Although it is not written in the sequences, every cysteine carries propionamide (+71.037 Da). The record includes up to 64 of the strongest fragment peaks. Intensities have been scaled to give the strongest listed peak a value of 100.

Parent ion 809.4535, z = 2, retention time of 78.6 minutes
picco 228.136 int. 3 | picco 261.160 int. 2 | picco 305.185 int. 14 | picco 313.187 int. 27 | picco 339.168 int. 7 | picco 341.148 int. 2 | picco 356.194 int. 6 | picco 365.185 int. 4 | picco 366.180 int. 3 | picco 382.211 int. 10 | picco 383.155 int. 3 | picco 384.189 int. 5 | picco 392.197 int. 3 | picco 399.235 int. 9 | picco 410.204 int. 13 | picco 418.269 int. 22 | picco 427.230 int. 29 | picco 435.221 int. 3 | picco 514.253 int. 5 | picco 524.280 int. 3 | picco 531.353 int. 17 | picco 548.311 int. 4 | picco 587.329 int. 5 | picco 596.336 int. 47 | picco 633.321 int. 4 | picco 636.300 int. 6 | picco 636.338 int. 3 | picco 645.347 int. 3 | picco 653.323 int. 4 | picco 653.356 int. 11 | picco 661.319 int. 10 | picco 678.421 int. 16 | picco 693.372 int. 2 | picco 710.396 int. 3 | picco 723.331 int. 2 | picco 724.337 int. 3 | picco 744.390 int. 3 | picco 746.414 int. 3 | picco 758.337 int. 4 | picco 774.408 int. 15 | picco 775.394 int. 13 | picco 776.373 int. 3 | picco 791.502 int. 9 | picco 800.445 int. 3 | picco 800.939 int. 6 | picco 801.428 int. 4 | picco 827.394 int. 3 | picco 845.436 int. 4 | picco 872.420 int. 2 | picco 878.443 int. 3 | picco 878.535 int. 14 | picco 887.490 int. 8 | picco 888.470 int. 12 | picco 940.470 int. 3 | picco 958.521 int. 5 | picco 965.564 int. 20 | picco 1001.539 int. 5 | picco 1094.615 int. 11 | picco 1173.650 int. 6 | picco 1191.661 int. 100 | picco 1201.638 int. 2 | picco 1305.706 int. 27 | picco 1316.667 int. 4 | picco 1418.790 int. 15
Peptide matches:
1. AQLNPESSLFIIASK (firm, 99%)
Mods: none; Calculated monoisotopic mass: 1616.8774 Da; Precursor error: +9.3 ppm; Explained intensity: 77%; Bonds covered: 11 of 14; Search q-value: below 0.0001; Protein: Glucose-6-phosphate isomerase (GPI, P06744); Location: 197-211; Observed mass: 1616.892 Da; Order taken from the database: A1-Q2, A13-K15
Peak assignments:
ion	m/z
y3	305.185
y4	418.269
y5	531.353
y6	678.421
y7	791.502
y8	878.535
y9	965.564
y10	1094.615
y11	1191.661
y11++	596.336
y12	1305.706
y12++	653.356
y13	1418.790
b3	313.187
b4	427.230
b5	524.280
b6	653.323
b8	827.394
b9	940.470
y11-H2O	1173.650
y11-H2O++	587.329
b4-NH3	410.204
b6-NH3	636.300
b7-NH3	723.331
a4	399.235
precursor-H2O++	800.445
precursor-NH3++	800.939
LN internal	228.136
LF internal	261.160
NPE internal	341.148
QLN internal	356.194
SSLF internal	435.221
PESSL internal	514.253
PESSLF internal	661.319

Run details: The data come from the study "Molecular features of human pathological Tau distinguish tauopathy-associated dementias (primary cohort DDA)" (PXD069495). The sample material stems from Homo sapiens. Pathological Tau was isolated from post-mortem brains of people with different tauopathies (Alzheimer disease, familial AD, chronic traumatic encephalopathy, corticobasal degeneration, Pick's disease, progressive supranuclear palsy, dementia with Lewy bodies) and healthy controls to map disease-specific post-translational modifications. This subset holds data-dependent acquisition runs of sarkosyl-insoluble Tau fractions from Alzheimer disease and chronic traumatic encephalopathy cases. Sample details: material: cerebral cortex; clinical group: chronic traumatic encephalopathy; extract: sarkosyl-insoluble fraction. Cleaved with trypsin. Source instrument: timsTOF Pro.